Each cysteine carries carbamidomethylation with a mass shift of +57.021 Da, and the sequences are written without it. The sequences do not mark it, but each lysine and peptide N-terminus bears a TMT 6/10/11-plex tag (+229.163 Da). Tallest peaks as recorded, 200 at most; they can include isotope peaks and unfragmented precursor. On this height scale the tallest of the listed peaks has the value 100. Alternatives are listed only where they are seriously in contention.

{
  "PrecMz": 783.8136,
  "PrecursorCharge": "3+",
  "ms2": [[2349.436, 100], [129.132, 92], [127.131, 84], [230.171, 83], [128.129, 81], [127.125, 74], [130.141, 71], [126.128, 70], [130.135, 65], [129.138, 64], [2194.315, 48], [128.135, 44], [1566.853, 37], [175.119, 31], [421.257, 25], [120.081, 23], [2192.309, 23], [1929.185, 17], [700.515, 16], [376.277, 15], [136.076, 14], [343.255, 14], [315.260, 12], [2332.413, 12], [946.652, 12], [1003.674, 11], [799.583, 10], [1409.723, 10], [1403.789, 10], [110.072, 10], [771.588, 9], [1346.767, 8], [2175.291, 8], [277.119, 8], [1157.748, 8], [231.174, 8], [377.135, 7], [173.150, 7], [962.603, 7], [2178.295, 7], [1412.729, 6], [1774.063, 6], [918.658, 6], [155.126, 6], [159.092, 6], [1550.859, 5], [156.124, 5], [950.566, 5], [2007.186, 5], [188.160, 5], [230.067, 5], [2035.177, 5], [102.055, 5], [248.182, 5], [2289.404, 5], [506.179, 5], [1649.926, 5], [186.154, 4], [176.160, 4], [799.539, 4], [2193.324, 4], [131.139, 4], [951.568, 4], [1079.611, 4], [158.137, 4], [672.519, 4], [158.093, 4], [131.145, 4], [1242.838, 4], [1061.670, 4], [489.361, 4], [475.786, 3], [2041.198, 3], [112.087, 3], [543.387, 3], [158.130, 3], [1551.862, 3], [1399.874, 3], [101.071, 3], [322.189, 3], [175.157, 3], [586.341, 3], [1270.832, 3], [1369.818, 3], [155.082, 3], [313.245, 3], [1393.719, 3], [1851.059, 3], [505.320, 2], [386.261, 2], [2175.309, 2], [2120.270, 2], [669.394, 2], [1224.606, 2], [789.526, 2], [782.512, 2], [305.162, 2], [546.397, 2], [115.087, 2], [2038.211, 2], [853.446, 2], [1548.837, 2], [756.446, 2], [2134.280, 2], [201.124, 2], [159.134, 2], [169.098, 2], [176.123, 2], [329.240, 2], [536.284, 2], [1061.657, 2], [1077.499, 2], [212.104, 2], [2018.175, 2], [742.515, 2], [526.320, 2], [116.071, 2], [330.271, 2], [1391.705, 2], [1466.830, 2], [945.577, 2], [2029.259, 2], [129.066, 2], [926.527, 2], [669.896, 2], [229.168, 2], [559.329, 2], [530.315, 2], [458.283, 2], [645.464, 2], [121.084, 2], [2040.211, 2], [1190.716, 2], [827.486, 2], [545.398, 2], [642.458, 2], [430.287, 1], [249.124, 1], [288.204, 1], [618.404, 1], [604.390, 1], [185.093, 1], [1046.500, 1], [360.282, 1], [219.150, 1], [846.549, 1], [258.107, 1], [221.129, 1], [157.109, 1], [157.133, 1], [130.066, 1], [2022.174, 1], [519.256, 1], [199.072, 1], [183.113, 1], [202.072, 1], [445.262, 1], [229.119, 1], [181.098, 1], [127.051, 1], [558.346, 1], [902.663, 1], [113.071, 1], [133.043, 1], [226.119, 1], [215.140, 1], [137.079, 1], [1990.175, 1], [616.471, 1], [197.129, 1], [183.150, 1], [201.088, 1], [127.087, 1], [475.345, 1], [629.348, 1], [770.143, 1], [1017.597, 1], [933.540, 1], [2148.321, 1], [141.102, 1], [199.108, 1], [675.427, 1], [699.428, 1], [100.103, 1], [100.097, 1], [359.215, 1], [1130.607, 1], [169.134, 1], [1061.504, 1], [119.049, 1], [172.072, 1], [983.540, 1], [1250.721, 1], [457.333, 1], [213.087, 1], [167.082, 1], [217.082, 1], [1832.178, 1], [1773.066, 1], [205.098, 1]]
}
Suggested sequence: IKVFGPGIEGKDVFR
Certainty: confident, 99%
Other candidates: none found
Mass error: +0.0 ppm; Intensity explained: 70%; Bonds covered: 12 of 14; Protein match: Filamin-B (FLNB, O75369); Location: 1231-1245; Species: Homo sapiens; Precursor neutral mass: 2348.419 Da
Explained peaks:
* 175.119 = y1
* 322.189 = y2
* 421.257 = y3
* 536.284 = y4
* 950.566 = y6
* 475.786 = y6^2+
* 1079.611 = y7
* 1346.767 = y10
* 1403.789 = y11
* 1550.859 = y12
* 1649.926 = y13
* 2007.186 = y14
* 343.255 = b1
* 700.515 = b2
* 799.583 = b3
* 946.652 = b4
* 1003.674 = b5
* 1157.748 = b7
* 1270.832 = b8
* 1399.874 = b9
* 1929.185 = b12
* 2175.309 = b14
* 157.109 = y1-18
* 158.093 = y1-17
* 305.162 = y2-17
* 519.256 = y4-17
* 933.540 = y6-17
* 1990.175 = y14-17
* 315.260 = a1
* 672.519 = a2
* 771.588 = a3
* 918.658 = a4
* 1242.838 = a8
* 2349.436 = prec
* 212.104 = int. GPG
* 530.315 = int. GKD
* 102.055 = immonium E
* 112.087 = immonium R-17
* 120.081 = immonium F
* 230.171 = intact tag
* 126.128 = tag reporter
* 127.125 = tag reporter
* 127.131 = tag reporter
* 128.129 = tag reporter
* 128.135 = tag reporter
* 129.132 = tag reporter
* 129.138 = tag reporter
* 130.135 = tag reporter
* 130.141 = tag reporter
* 131.139 = tag reporter
* 131.145 = tag reporter
* 121.084 = immonium F M+1
* 176.123 = y1 M+1
* 231.174 = intact tag M+1
* 951.568 = y6 M+1
* 1551.862 = y12 M+1

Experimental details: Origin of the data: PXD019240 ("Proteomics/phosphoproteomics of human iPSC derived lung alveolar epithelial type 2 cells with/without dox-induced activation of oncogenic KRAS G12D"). The biological source of the sample is Homo sapiens. Experimental condition: strain: iPSC line with NKX2-1 GFP and SFTPC tdTomato reporters; material: iPSC-derived alveolar epithelial type 2 cells; genotype: doxycycline-inducible KRAS G12D in AAVS1; extract: whole proteome; tmt mix: doxycycline vs vehicle. Digestion enzyme: trypsin. Source instrument: Q Exactive HF-X. Peaks come from MaxQuant's processed lists, in which most multiply charged fragments are given as 1+.